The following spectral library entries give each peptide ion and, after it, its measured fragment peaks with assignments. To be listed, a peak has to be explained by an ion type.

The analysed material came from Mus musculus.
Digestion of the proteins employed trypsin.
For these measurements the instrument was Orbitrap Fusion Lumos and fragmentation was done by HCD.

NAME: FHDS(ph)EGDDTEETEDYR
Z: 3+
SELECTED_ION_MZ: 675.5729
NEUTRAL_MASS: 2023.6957
Mass, RA, Annotation
175.119, 28.9, y1
257.139, 7.2, a2
285.134, 24.2, b2
321.155, 8.8, y2-NH3
338.183, 100.0, y2
400.163, 11.0, b3
453.210, 24.0, y3
542.668, 9.6, b9^2
564.241, 9.9, y4-H2O
582.252, 21.5, y4
598.222, 11.5, b5-H3PO4
683.299, 58.0, y5
770.275, 13.9, b7-H3PO4
794.335, 19.6, y6-H2O
812.341, 54.0, y6
868.250, 12.5, b7
885.298, 15.8, b8-H3PO4
923.370, 11.7, y7-H2O
941.381, 24.0, y7
983.278, 18.7, b8
1066.310, 14.8, b9-H2O
//
Confidence: 99%

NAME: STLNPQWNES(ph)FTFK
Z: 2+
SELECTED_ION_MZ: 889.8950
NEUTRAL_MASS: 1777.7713
Mass, RA, Annotation
147.113, 14.9, y1
159.092, 4.7, imm W
161.092, 13.1, a2
171.077, 15.6, b2-H2O
187.144, 6.4, internal-TL-CO
189.087, 33.9, b2
198.124, 8.4, internal-PQ-CO
200.139, 7.5, internal-LN-CO
215.140, 5.3, internal-TL
226.119, 47.7, internal-PQ
228.135, 28.4, internal-LN
276.171, 4.3, y2-H2O
284.161, 58.5, b3-H2O
294.182, 20.9, y2
302.173, 6.8, b3
329.183, 4.8, internal-TLN
340.162, 7.4, internal-NPQ
395.230, 17.6, y3
398.205, 10.7, b4-H2O
399.191, 3.7, b4-NH3
412.200, 8.4, internal-PQW
416.216, 15.2, b4
513.269, 4.9, b5
526.243, 9.0, internal-NPQW
542.299, 13.8, y4
611.320, 20.6, y5-H3PO4
624.298, 9.4, b6-NH3
633.303, 35.6, y10-H3PO4^2
655.286, 9.5, internal-PQWNE
673.786, 3.5, y10-NH3^2
682.293, 13.6, y10^2
690.324, 3.2, y11-H3PO4^2
709.302, 5.3, y5
740.363, 22.3, y6-H3PO4
827.414, 4.2, b7
837.379, 8.9, y13-H2O^2
854.405, 45.2, y7-H3PO4
952.389, 8.1, y7
1040.487, 78.5, y8-H3PO4
1138.464, 18.1, y8
1168.549, 10.2, y9-H3PO4
1265.597, 100.0, y10-H3PO4
1363.579, 23.4, y10
1379.645, 10.5, y11-H3PO4
//
Confidence: 99%

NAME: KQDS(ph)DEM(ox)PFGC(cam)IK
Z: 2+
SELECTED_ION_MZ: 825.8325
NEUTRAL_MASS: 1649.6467
Mass, RA, Annotation
147.113, 49.9, y1
240.135, 50.8, b2-NH3
260.199, 33.3, y2
372.187, 30.5, b3
420.225, 21.7, y3
477.251, 51.1, y4
556.239, 27.2, b5-H3PO4
721.369, 100.0, y6
776.847, 65.2, precursor-H3PO4^2
793.831, 43.0, precursor-CH4SO^2
868.414, 25.0, y7
933.444, 32.0, y8-CH4SO
//
Confidence: 99%

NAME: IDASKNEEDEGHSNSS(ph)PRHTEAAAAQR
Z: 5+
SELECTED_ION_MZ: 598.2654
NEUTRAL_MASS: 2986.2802
Mass, RA, Annotation
175.118, 9.9, y1
201.123, 18.2, a2
229.118, 21.2, b2
303.178, 8.0, y2
374.215, 23.8, y3
403.215, 6.1, y11^3
445.252, 34.9, y4
516.289, 18.5, y5
587.323, 21.2, y6
595.312, 4.8, y11-H2O^2
595.813, 4.9, y11-H2O^2 M+1
604.319, 100.0, y11^2
663.288, 6.0, b12^2
687.817, 3.8, y12^2
739.367, 9.4, y14-H3PO4^2
782.883, 20.1, y15-H3PO4^2
817.414, 4.5, y8
825.008, 11.8, y22^3
831.871, 10.5, y15^2
954.475, 11.4, y9
1002.445, 4.7, b9
//
Confidence: 98%